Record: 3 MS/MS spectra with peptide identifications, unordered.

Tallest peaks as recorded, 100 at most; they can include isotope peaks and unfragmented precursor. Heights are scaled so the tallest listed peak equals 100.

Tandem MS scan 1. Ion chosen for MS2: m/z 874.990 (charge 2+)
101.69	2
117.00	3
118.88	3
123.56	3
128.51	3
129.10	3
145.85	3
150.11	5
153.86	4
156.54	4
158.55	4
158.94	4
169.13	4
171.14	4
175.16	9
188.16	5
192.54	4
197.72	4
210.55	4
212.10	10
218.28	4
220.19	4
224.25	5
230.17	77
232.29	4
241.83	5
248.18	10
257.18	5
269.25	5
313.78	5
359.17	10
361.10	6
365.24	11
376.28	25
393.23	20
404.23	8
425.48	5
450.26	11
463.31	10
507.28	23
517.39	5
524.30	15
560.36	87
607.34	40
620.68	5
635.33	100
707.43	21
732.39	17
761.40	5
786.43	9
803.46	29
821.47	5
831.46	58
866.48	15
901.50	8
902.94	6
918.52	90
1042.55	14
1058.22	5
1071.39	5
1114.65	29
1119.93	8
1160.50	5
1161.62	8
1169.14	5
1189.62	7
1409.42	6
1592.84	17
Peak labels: {"376.28": "y1 +K[+229.1629]", "463.31": "y2 +S", "560.36": "y3 +P", "707.43": "y4 +F", "821.47": "y5 +N", "918.52": "y6 +P", "1114.65": "y8 +PV", "393.23": "b1 +[+229.1629]-Y", "450.26": "b2 +G", "507.28": "b3 +G", "635.33": "b4 +Q", "732.39": "b5 +P", "831.46": "b6 +V", "1042.55": "b8 +PN", "1189.62": "b9 +F", "803.46": "y5-H2O", "901.50": "y6-NH3", "365.24": "a1", "607.34": "a4", "1161.62": "a9", "866.48": "parent-NH3^2", "212.10": "internal-PN", "359.17": "internal-PNF", "230.17": "intact tag"}
Candidates:
1) [+229.1629]-YGGQPVPNFPSK[+229.1629] 99%
Explained intensity: 75%
Bond coverage: 11 of 11

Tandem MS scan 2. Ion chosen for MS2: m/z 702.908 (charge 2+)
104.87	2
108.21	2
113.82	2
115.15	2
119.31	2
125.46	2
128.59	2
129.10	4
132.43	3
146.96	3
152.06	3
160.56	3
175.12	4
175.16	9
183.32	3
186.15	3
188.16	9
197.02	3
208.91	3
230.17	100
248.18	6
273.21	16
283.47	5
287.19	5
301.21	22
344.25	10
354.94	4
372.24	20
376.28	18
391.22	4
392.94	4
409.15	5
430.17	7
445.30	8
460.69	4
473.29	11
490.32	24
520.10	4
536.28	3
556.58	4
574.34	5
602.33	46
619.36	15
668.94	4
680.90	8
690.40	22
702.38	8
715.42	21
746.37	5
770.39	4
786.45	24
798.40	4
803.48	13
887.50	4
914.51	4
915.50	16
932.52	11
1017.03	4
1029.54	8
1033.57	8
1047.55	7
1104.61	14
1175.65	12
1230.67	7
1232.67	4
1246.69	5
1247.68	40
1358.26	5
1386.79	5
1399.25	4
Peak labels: {"376.28": "y1 +K[+229.1629]", "490.32": "y2 +N", "619.36": "y3 +E", "690.40": "y4 +A", "803.48": "y5 +L", "932.52": "y6 +E", "1033.57": "y7 +T", "1104.61": "y8 +A", "301.21": "b1 +[+229.1629]-A", "372.24": "b2 +A", "473.29": "b3 +T", "602.33": "b4 +E", "715.42": "b5 +L", "786.45": "b6 +A", "915.50": "b7 +E", "1029.54": "b8 +N", "914.51": "y6-H2O", "273.21": "a1", "344.25": "a2", "445.30": "a3", "574.34": "a4", "887.50": "a7", "230.17": "intact tag"}
Candidates:
1) [+229.1629]-AATELAENK[+229.1629] 99%
Explained intensity: 64%
Bond coverage: 8 of 8

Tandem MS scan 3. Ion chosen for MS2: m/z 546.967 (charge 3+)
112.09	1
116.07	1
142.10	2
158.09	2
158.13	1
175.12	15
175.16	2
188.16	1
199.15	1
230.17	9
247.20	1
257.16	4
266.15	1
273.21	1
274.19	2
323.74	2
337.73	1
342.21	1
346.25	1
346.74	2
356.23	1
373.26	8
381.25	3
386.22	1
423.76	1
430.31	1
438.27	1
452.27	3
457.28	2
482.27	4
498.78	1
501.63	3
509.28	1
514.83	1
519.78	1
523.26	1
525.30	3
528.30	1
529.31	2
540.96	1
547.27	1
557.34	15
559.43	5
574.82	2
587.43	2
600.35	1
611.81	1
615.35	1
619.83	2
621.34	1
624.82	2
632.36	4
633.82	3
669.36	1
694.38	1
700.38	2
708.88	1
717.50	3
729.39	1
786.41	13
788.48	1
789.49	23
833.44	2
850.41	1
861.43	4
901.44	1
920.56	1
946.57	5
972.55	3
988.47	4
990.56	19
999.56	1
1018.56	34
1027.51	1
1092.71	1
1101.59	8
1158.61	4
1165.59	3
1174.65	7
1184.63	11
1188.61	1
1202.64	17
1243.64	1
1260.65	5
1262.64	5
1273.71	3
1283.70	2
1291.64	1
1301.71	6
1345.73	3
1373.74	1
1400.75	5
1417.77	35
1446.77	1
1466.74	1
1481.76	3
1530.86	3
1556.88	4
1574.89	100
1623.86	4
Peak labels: {"175.12": "y1 +R", "274.19": "y2 +V", "373.26": "y3 +V", "621.34": "y5 +M[+15.9949]T", "850.41": "y8 +GGD", "587.43": "b1 +[+229.1629]-K[+229.1629]", "337.73": "b2^2 +S", "789.49": "b3 +D", "423.76": "b4^2 +G", "452.27": "b5^2 +G", "1018.56": "b6 +D", "1165.59": "b7 +M[+15.9949]", "633.82": "b8^2 +T", "158.09": "y1-NH3", "257.16": "y2-NH3", "356.23": "y3-NH3", "457.28": "y4-NH3", "557.34": "y5-CH4SO", "729.39": "y7-CH4SO", "786.41": "y8-CH4SO", "901.44": "y9-CH4SO", "988.47": "y10-CH4SO", "1101.59": "b7-CH4SO", "1202.64": "b8-CH4SO", "624.82": "b8-H2O^2", "1301.71": "b9-CH4SO", "1446.77": "b10-H2O", "559.43": "a1", "990.56": "a6", "540.96": "parent-H2O^3", "112.09": "imm R-NH3", "230.17": "intact tag"}
Candidates:
1) [+229.1629]-K[+229.1629]SDGGDM[+15.9949]TVVR 99%
Explained intensity: 43%
Bond coverage: 10 of 10

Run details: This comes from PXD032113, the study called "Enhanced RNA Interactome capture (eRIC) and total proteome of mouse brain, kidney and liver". Species: Mus musculus. Ex vivo enhanced RNA interactome capture (eRIC) was used to define the RNA-bound proteomes of mouse brain, kidney and liver, comparing UV-crosslinked organ cryosections with non-crosslinked controls and with the total proteome input. The proteins were cleaved with trypsin. Instrument used: Orbitrap Fusion Lumos.